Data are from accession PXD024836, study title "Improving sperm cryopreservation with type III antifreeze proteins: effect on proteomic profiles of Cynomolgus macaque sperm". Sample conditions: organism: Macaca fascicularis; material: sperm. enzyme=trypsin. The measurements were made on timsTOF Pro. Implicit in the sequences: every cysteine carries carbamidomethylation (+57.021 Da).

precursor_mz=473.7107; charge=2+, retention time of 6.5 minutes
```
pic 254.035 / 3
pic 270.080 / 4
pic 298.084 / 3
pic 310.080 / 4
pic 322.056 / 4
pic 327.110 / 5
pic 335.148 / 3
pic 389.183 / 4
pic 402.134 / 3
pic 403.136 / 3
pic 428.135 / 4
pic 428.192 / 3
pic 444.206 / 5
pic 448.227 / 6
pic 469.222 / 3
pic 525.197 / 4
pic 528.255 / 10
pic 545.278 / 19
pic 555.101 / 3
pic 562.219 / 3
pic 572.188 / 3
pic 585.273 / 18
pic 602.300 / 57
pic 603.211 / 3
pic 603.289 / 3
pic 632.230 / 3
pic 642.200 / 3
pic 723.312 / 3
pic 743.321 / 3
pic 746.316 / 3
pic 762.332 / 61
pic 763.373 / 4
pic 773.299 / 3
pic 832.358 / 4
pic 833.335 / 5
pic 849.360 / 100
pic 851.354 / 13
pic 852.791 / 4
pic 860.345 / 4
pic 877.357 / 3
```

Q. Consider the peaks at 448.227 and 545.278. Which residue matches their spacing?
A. Gap 97.051: proline (P), residue mass 97.053.

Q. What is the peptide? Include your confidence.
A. PSCGPLCR (prob. 99%)

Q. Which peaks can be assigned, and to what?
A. 335.148 = y2, 448.227 = y3, 545.278 = y4, 602.300 = y5, 762.332 = y6, 849.360 = y7, 402.134 = b4, 528.255 = y4-NH3, 585.273 = y5-NH3, 327.110 = b3-H2O, 428.192 = internal-CGPL

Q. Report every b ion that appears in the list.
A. b4.

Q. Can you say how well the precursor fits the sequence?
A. The theoretical m/z is 473.7153, which gives an error of -9.7 ppm.

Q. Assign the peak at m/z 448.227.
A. The ion y3 gives the peak at m/z 448.227; it corresponds to the last 3 residues (LCR), charge 1+.

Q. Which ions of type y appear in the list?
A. y2, y3, y4, y5, y6 and y7.